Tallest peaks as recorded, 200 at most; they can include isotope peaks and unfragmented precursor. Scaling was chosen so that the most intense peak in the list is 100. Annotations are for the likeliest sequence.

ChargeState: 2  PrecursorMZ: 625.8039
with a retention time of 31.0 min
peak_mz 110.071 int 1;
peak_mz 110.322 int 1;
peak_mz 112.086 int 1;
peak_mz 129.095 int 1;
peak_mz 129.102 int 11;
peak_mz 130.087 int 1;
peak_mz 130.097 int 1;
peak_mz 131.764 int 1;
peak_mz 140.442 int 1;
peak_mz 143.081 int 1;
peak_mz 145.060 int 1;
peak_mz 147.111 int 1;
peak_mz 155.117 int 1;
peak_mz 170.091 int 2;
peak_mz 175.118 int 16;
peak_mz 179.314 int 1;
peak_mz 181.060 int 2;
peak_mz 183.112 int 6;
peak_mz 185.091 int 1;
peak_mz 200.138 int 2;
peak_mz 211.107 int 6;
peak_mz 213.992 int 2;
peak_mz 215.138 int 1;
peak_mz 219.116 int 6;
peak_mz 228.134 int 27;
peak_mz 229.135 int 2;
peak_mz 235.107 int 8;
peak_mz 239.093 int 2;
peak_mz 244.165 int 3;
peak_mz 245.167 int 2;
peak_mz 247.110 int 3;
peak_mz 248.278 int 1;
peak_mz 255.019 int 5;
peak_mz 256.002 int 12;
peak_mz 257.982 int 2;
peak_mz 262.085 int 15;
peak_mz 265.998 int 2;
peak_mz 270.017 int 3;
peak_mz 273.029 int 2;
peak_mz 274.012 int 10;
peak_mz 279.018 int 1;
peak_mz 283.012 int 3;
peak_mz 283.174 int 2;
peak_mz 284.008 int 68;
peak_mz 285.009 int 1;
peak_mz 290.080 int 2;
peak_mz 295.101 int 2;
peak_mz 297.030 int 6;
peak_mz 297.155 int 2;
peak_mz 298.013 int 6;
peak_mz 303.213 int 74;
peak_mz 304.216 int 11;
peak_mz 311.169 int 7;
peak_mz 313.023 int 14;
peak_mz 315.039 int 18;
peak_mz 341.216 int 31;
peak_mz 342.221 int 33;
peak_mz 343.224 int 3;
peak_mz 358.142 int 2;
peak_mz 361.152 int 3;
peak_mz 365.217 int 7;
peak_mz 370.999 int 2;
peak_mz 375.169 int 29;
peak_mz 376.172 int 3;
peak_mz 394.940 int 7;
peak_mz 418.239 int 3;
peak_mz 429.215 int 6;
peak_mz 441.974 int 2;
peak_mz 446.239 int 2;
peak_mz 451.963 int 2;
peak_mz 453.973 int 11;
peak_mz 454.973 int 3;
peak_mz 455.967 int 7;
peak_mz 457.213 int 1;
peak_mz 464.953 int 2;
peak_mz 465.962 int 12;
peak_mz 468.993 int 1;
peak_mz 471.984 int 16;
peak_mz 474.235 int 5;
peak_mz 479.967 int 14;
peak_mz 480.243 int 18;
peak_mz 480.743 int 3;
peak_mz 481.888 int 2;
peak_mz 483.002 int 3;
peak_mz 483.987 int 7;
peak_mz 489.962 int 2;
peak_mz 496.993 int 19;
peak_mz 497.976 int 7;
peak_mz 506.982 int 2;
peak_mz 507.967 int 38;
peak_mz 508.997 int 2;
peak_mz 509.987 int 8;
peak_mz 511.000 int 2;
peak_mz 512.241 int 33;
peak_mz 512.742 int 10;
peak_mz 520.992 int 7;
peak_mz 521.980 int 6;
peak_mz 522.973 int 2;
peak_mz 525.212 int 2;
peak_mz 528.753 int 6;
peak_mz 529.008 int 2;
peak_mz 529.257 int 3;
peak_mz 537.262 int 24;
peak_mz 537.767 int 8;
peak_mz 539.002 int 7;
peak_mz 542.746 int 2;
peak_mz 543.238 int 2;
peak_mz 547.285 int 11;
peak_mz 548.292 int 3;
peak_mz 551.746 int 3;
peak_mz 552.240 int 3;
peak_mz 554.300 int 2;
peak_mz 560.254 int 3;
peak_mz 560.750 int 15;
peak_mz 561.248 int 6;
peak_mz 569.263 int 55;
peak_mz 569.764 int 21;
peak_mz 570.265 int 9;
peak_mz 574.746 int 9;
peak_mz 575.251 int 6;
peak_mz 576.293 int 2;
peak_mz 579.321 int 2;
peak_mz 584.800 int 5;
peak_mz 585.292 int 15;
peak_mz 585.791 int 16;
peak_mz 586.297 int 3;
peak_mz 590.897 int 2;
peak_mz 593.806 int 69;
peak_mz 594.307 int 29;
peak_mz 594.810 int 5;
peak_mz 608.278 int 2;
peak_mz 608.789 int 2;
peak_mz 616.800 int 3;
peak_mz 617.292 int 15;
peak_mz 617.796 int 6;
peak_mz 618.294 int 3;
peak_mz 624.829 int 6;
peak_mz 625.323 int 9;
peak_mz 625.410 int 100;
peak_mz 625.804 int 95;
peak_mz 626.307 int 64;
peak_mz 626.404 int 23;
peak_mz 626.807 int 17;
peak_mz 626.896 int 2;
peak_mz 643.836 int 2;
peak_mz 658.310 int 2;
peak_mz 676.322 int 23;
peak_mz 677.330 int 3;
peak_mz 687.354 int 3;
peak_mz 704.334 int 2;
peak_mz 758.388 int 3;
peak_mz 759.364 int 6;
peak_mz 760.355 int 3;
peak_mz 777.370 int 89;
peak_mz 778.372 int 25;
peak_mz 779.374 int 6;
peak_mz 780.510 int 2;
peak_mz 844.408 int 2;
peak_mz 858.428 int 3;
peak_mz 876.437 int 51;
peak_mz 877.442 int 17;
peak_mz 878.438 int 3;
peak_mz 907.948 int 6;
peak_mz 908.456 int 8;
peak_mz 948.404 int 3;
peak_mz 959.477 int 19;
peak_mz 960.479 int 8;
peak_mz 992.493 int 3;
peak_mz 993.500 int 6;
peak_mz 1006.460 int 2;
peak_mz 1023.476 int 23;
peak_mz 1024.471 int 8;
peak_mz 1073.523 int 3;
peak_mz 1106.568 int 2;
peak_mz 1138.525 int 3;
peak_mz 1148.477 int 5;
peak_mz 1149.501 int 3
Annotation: y1 +R (175.118), y2 +K (303.213), y3 +D (418.239), y4 +E (547.285), y5 +E (676.322), y6 +T (777.370), y7 +V (876.437), y8 +M(ox) (1023.476), y8++ (512.241), y9++ +N (569.263), b2 +IN (228.134), b3 +M(ox) (375.169), b4 +V (474.235), b8 (948.404), y5-H2O (658.310), y6-H2O (759.364), y7-H2O (858.428), y8-CH4SO (959.477), y8-CH4SO++ (480.243), y9-CH4SO (1073.523), y9-CH4SO++ (537.262), y9-H2O++ (560.254), y9-NH3++ (560.750), b2-NH3 (211.107), b3-CH4SO (311.169), b3-NH3 (358.142), b4-NH3 (457.213), a2 (200.138), a4 (446.239), parent-CH4SO++ (593.806), parent-H2O++ (616.800), parent-NH3++ (617.292), parent++ (625.804), int. M(ox)V-CO (219.116), int. M(ox)V (247.110), int. NM(ox) (262.085), int. NM(ox)V (361.152), imm R-NH3 (112.086), b2 iso1 (229.135), y2 iso1 (304.216), b3 iso1 (376.172), y8-CH4SO++ iso1 (480.743), y8++ iso1 (512.742), y9-CH4SO++ iso1 (537.767), y4 iso1 (548.292), y9-NH3++ iso1 (561.248), y9++ iso1 (569.764), y9++ iso2 (570.265), parent-CH4SO++ iso1 (594.307), parent-CH4SO++ iso2 (594.810), parent-NH3++ iso1 (617.796), parent-NH3++ iso2 (618.294), parent++ iso1 (626.307), parent++ iso2 (626.807), y5 iso1 (677.330), y6 iso1 (778.372), y6 iso2 (779.374), y7 iso1 (877.442), y7 iso2 (878.438), y8-CH4SO iso1 (960.479), y8 iso1 (1024.471)
Proposed sequence: INM(ox)VTEEDKR (confidence 99%)
Modifications: oxidation on M3
Formula: C50H87N15O20S
Monoisotopic mass: 1249.5973 Da
Intensity explained: 57%
Cleavages seen: 9 of 9
From protein: Eukaryotic initiation factor 4A-I (EIF4A1, P60842)
Position in protein: 373-382
Observed mass: 1249.593 Da
Order taken from the database: none

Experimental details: Organism(s): Homo sapiens. Ions fragmented via HCD.